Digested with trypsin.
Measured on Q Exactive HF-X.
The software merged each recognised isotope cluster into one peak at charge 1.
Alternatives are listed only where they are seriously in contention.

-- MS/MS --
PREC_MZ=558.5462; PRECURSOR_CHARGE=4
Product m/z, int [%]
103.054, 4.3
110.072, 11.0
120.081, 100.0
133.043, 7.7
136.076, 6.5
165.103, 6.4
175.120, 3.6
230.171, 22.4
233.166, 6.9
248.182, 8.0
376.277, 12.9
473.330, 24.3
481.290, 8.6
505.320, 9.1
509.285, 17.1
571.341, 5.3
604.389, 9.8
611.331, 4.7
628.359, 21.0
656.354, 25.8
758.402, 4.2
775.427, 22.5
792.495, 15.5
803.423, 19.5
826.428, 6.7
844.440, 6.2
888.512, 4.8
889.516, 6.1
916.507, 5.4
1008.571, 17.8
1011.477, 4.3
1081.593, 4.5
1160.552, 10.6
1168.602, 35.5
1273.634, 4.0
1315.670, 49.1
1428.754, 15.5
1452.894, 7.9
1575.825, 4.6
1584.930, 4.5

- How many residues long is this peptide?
  16 amino acid residues.

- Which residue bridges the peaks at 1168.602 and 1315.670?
  The residue mass of phenylalanine (F) is 147.068, which matches the gap of 147.068.

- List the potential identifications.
  RPPSAFFLFC[Carbamidomethyl]SEYRPK[TMT6plex]
Conf.: almost certain, 99%
Competing matches: none found

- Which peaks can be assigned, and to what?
  120.081 imm(F) | 133.043 imm(C(cam)) | 136.076 imm(Y) | 230.171 intact tag | 376.277 y1 | 473.330 y2 | 481.290 a5 | 509.285 b5 | 628.359 a6 | 656.354 b6 | 775.427 a7 | 792.495 y4 | 803.423 b7 | 888.512 a8 | 916.507 b8 | 1008.571 y6 | 1168.602 y7 | 1315.670 y8 | 1428.754 y9 | 1575.825 y10

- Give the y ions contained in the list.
  y1, y2, y4, y6, y7, y8, y9 and y10.